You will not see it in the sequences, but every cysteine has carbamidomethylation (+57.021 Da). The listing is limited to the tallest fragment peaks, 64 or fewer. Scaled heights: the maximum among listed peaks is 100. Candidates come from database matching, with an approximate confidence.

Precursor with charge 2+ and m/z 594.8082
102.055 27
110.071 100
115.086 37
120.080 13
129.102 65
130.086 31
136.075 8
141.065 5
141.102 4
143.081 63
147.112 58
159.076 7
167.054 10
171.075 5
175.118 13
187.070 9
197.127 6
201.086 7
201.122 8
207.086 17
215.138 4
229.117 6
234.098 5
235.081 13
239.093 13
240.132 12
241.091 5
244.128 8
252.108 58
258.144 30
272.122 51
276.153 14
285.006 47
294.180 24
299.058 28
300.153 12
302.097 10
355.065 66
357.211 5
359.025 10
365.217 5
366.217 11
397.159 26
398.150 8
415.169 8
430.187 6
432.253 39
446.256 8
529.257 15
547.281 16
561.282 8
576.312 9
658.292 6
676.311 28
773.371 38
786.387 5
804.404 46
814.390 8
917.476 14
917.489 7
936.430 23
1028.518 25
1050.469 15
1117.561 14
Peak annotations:
m/z 102.055: immonium E
m/z 115.086: a2
m/z 129.102: y1-H2O
m/z 130.086: y1-NH3
m/z 143.081: b2
m/z 147.112: y1
m/z 244.128: a3
m/z 258.144: y2-H2O
m/z 272.122: b3
m/z 276.153: y2
m/z 300.153: AVE internal
m/z 302.097: DDA internal
m/z 357.211: y3-H2O
m/z 430.187: KDDA internal
m/z 446.256: y4
m/z 561.282: y5
m/z 676.311: y6
m/z 786.387: y7-H2O
m/z 804.404: y7
m/z 814.390: b8
m/z 917.489: y8
m/z 1028.518: y9-H2O
m/z 1117.561: y10
Proposed peptide: AAEIKDDAVEK (prob. 0.99)
Calculated monoisotopic mass: 1187.6034 Da
Cleavages seen: 10 of 10
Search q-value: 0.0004
Precursor neutral mass: 1187.602 Da

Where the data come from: The protein sample was treated with trypsin for digestion. Instrument of acquisition: Q Exactive. Charge deconvolution was applied to those fragments whose charge was readable.